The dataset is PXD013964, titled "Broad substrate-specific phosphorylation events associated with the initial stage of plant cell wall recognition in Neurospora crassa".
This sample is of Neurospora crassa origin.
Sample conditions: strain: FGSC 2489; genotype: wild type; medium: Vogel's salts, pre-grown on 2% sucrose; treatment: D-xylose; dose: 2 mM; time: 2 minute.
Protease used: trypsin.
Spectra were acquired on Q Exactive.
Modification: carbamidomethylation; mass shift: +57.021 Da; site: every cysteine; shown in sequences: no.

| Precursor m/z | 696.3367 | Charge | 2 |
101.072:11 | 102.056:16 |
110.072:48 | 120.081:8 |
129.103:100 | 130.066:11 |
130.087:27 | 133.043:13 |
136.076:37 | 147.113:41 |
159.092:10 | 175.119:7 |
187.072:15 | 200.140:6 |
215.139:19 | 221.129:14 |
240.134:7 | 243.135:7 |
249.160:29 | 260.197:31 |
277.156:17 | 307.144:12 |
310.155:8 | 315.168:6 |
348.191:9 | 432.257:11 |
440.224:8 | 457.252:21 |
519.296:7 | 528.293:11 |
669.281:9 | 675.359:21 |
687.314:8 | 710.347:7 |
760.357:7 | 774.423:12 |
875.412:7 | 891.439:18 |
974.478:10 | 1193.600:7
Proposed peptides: {"EGGEKGEWCVLK": "probable, 90%"}
Modified residues: only the fixed ones; Explained intensity: 44%; Protein match: Phosphoribosylformylglycinamidine cyclo-ligase (NCU00177, Q7RXB0); Position in protein: 771-782; Organism: Neurospora crassa; Observed mass: 1390.659 Da; Order not shown by the fragments: E1-G2, G3-K5, G6-W8, C9-V10
Explained peaks:
  102.056 a(1)
  129.103 y(1)-H2O
  130.087 y(1)-NH3
  133.043 immonium C(cam)
  147.113 y(1)
  159.092 immonium W
  187.072 b(2)
  260.197 y(2)
  315.168 internal-GEK
  519.296 y(4)
  669.281 b(7)-H2O
  891.439 y(7)